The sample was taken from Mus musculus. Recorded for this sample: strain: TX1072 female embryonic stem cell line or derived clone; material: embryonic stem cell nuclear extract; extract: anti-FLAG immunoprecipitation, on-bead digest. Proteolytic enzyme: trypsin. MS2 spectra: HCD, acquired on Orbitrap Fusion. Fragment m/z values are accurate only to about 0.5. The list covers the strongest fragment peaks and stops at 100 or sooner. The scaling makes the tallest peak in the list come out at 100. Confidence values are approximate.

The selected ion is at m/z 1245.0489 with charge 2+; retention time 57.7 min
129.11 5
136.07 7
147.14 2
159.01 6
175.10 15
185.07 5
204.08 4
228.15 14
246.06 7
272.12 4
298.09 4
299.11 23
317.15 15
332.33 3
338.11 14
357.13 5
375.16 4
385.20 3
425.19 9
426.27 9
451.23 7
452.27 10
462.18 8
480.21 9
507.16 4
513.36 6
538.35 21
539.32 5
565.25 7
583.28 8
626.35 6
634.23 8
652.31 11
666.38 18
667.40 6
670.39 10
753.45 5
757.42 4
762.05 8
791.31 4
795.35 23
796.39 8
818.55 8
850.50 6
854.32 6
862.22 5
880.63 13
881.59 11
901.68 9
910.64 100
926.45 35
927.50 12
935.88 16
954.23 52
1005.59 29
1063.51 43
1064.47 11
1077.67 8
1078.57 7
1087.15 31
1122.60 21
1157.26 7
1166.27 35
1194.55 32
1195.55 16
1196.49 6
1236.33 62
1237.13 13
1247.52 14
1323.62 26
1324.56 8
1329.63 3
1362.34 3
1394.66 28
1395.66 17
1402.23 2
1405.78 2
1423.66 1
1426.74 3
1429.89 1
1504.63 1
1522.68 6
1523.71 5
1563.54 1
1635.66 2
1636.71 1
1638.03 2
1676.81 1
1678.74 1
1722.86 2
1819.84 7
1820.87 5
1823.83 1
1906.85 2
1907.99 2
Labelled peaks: y(1) 175.10 | y(2) 338.11 | y(3) 451.23 | y(4) 538.35 | y(5) 666.38 | y(6) 795.35 | y(7) 926.45 | y(8) 1063.51 | y(9) 1194.55 | y(10) 1323.62 | y(11) 1394.66 | y(12) 1522.68 | y(12)^2 762.05 | y(13)^2 818.55 | y(14) 1722.86 | y(15) 1819.84 | y(15)^2 910.64 | y(16) 1906.85 | y(16)^2 954.23 | y(17)^2 1005.59 | y(18)^2 1087.15 | y(19)^2 1122.60 | y(20)^2 1166.27 | b(2) 159.01 | b(3) 246.06 | b(4) 317.15 | b(5) 480.21 | b(6) 583.28 | b(7) 670.39 | b(9) 854.32 | b(14) 1426.74 | b(17) 1823.83 | y(12)-18 1504.63 | y(15)-18^2 901.68 | b(3)-18 228.15 | b(4)-18 299.11 | b(5)-18 462.18 | b(6)-18 565.25 | b(7)-18 652.31 | a(5) 452.27 | prec-18^2 1236.33 | Imm-Y 136.07 | y(4) 13C 539.32 | y(5) 13C 667.40 | y(6) 13C 796.39 | y(7) 13C 927.50 | y(8) 13C 1064.47 | y(9) 13C 1195.55 | y(10) 13C 1324.56 | y(11) 13C 1395.66 | y(12) 13C 1523.71 | y(15) 13C 1820.87 | y(16) 13C 1907.99
Proposed peptide: SASAYCSPSLQAEMHMEQSLYR [99%]
Mods: none; Elemental formula: C104H161N29O36S3; Precursor error: +0.5 ppm; Bond coverage: 20 of 21; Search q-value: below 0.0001; Measured neutral mass: 2488.083 Da; Residues the ladder does not order: S1-A2